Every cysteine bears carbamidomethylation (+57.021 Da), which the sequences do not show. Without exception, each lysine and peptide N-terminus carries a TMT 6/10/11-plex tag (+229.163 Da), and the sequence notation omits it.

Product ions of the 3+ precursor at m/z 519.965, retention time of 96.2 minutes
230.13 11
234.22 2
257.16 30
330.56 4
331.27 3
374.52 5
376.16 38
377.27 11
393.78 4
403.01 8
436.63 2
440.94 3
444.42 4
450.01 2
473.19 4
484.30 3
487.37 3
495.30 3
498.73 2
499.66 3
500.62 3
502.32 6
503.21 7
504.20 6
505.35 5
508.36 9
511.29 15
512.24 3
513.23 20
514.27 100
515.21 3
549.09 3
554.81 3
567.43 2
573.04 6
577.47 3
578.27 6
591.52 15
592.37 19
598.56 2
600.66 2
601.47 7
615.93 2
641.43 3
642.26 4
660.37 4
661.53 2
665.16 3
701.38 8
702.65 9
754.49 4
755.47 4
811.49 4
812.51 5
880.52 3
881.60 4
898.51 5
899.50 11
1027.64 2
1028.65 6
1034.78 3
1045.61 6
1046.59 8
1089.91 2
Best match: TLFYGSFHK, near certain
Mods: only the fixed ones
Calculated monoisotopic mass: 1556.8757 Da
Explained intensity: 50%
Backbone bonds with an ion: 8 of 8
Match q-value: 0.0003
Species: Homo sapiens
Ions assigned: 376.16 y1, 513.23 y2, 257.16 y2(2+), 660.37 y3, 484.30 y6(2+), 331.27 b1, 444.42 b2, 591.52 b3, 754.49 b4, 811.49 b5, 898.51 b6, 1045.61 b7, 514.27 p-H2O(3+), 377.27 y1+i

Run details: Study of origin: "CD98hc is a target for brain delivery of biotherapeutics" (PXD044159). Organism(s): Homo sapiens. Digestion of the proteins employed trypsin. Data were collected with CID fragmentation on Orbitrap Fusion. Low-resolution MS/MS; allow 0.5 m/z on fragment masses.